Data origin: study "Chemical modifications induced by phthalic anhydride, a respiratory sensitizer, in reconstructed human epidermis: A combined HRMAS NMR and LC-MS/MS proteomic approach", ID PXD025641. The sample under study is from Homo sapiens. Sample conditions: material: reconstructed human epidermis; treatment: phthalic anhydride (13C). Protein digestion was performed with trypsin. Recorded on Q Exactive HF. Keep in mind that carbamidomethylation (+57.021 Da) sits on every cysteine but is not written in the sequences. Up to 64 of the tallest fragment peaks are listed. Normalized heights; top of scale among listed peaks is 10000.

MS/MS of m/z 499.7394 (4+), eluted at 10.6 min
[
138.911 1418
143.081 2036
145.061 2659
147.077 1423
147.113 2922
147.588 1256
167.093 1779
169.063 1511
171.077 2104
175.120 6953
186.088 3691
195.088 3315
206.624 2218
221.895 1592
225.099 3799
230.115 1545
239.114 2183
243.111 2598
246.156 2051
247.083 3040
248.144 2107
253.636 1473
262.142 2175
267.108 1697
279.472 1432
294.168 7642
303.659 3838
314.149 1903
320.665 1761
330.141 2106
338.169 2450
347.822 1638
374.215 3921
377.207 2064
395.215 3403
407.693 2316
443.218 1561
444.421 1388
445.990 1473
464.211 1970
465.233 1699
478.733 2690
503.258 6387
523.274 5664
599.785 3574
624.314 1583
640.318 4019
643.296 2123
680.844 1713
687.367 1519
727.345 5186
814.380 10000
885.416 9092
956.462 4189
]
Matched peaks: internal-AA = 143.081, internal-SG = 145.061, b2^2 = 147.588, y1 = 175.120, internal-GQ = 186.088, internal-SH = 225.099, internal-TQ = 230.115, internal-HT = 239.114, internal-GGQ = 243.111, y2 = 246.156, b4^2 = 262.142, internal-HE = 267.108, b2 = 294.168, b5-H2O^2 = 303.659, internal-GGQA = 314.149, y5^2 = 320.665, internal-SGGQ = 330.141, y3 = 374.215, b3-H2O = 377.207, b3 = 395.215, y7^2 = 407.693, y8^2 = 443.218, y9^2 = 478.733, y4 = 503.258, b4 = 523.274, y12^2 = 599.785, b5 = 624.314, y5 = 640.318, y13^2 = 643.296, y6 = 727.345, y7 = 814.380, y8 = 885.416, y9 = 956.462
Top hit: RHTQTSSGGQAASSHEQAR
Estimated confidence: 0.99
Modifications: none; Formula: C77H126N32O31; Calculated monoisotopic mass: 1994.9267 Da; Precursor error: +0.9 ppm; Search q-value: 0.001; Protein's organism: Homo sapiens; Precursor neutral mass: 1994.928 Da; Peptide ends: one end was not made by the enzyme; Order not fixed by the main ion series: R1-H2, G8-Q10